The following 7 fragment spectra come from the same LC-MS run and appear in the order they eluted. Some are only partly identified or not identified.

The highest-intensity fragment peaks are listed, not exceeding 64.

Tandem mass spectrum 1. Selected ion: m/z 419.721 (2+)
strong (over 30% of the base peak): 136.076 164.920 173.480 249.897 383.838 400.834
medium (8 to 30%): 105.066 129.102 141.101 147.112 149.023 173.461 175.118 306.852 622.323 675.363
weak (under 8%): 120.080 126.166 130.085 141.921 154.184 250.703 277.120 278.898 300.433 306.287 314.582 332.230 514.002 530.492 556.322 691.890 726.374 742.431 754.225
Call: no peptide assigned

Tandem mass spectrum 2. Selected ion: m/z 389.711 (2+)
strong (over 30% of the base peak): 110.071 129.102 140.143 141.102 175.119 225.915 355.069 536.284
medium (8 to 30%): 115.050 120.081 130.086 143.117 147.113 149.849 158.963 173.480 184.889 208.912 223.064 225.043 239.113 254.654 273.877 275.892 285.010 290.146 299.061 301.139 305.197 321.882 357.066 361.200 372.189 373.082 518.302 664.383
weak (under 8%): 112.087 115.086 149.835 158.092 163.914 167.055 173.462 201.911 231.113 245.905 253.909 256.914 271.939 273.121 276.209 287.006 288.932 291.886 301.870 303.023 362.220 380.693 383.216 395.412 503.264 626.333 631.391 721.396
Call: unknown

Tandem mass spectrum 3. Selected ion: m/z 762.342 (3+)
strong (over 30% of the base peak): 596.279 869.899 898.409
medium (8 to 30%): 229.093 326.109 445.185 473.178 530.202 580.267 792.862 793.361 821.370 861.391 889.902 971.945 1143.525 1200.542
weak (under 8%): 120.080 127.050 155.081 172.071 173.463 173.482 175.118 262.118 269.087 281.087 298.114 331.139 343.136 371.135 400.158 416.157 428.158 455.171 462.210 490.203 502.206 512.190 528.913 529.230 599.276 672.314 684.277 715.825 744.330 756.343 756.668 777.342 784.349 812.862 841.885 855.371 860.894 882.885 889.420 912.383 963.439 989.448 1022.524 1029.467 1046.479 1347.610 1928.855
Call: not identified

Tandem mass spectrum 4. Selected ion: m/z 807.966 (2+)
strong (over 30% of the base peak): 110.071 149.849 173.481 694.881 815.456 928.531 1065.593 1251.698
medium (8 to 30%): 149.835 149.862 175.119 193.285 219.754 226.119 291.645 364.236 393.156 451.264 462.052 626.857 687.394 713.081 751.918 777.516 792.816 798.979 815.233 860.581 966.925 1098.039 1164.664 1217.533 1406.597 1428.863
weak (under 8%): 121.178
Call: ILHSVHLYHIVQR, 99%
Modifications: none
Monoisotopic mass: 1613.9154 Da
Intensity explained: 47%
Cleavages seen: 7 of 12
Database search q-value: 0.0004
Annotated peaks: 1065.59 [y8], 1251.70 [y10], 694.88 [y11 2+], 815.46 [y6], 110.07 [immonium H], 928.53 [y7], 175.12 [y1], 364.24 [b3], 1164.66 [y9], 451.26 [b4], 687.39 [b6]

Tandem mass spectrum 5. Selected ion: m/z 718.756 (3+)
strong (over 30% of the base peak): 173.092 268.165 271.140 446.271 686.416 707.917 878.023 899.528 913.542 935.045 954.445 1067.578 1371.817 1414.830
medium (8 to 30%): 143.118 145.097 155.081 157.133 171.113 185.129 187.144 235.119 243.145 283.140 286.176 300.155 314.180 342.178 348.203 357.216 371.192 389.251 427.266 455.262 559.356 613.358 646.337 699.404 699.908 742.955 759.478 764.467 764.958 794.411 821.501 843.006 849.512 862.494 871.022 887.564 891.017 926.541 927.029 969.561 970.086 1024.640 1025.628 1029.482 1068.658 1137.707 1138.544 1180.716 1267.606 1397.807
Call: not identified

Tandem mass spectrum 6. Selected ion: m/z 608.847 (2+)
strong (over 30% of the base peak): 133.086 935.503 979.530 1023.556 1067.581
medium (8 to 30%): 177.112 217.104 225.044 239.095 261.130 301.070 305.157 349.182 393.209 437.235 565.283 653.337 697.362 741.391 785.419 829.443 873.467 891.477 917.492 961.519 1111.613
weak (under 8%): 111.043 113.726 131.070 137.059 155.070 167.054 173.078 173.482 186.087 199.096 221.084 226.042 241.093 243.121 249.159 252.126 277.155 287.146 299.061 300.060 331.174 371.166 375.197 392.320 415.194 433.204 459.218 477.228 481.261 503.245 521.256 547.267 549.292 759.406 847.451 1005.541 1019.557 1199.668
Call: unidentified

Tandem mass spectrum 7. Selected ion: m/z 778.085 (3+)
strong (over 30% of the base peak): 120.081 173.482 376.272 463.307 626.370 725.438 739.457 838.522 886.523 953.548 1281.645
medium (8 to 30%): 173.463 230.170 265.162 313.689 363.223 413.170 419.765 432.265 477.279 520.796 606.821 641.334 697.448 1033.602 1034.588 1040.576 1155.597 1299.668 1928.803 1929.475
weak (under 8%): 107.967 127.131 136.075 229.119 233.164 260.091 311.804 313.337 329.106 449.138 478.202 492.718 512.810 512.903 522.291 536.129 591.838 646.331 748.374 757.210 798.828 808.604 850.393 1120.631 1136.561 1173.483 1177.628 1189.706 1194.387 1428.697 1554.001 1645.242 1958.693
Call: no peptide assigned

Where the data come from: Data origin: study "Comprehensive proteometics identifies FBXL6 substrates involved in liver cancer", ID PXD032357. Species of origin: Mus musculus. Conditions of this sample: material: liver tissue; health: normal tissue. Proteins were subjected to digestion with trypsin. Spectra from Orbitrap Fusion, fragmentation method HCD.